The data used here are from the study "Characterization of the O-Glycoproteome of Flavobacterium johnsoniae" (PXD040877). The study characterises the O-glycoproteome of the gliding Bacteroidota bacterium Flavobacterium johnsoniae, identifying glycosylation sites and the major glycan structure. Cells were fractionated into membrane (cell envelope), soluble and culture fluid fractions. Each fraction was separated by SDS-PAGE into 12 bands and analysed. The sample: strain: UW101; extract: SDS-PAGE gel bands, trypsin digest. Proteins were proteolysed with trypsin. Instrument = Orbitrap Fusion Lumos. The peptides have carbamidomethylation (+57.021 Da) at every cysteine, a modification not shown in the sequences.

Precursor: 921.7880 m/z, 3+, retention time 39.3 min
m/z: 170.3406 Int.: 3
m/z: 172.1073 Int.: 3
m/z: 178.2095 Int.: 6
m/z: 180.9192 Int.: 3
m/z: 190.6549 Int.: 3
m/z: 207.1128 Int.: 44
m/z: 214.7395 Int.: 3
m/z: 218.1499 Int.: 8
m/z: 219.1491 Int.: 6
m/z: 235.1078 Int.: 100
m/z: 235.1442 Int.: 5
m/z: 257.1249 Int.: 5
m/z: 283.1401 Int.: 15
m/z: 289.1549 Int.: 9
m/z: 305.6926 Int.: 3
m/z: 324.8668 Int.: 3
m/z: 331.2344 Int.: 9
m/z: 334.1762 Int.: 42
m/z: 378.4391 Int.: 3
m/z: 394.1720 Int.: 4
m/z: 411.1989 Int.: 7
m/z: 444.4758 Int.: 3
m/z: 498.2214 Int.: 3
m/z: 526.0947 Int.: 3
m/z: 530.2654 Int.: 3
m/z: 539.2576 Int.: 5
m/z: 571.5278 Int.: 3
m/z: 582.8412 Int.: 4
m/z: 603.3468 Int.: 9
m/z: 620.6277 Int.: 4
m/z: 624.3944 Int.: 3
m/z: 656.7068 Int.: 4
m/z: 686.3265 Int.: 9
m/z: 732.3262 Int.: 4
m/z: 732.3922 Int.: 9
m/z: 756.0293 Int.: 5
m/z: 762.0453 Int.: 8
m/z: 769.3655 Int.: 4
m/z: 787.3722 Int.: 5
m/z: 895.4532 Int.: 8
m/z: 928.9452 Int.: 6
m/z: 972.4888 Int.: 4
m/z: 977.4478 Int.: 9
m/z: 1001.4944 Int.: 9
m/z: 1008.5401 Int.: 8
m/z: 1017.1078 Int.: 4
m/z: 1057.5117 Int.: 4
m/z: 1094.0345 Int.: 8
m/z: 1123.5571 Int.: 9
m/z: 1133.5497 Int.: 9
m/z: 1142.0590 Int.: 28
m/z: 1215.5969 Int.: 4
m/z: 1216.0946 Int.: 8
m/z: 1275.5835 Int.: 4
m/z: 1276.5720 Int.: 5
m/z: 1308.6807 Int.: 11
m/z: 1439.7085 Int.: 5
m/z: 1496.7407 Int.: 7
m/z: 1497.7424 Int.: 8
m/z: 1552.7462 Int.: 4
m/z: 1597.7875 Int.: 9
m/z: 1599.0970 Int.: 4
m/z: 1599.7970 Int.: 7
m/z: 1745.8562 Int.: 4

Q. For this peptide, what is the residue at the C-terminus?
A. K = lysine.

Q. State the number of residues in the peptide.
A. The peptide has 26 residues.

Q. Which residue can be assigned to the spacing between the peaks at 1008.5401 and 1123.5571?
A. Measured gap 115.0170 versus residue mass 115.0269: a match to aspartate (D).

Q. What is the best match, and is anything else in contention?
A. AYVFPGQGAQFTGMGKDLYENSALAK (almost certain)

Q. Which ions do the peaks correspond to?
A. 207.11 -> a2+, 218.15 -> y2+, 235.11 -> b2+, 257.12 -> internal QGA, 283.14 -> internal PGQ, 331.23 -> y3+, 334.18 -> b3+, 411.20 -> internal PGQGA, 539.26 -> internal PGQGAQ, 603.35 -> y6+, 732.39 -> y7+, 895.45 -> y8+, 972.49 -> y18++, 1001.49 -> b10-H2O+, 1008.54 -> y9+, 1123.56 -> y10+, 1133.55 -> y22-NH3++, 1142.06 -> y22++, 1215.60 -> y23++, 1216.09 -> y23++ 13C, 1308.68 -> y12+, 1439.71 -> y13+, 1496.74 -> y14+, 1497.74 -> y14+ 13C, 1597.79 -> y15+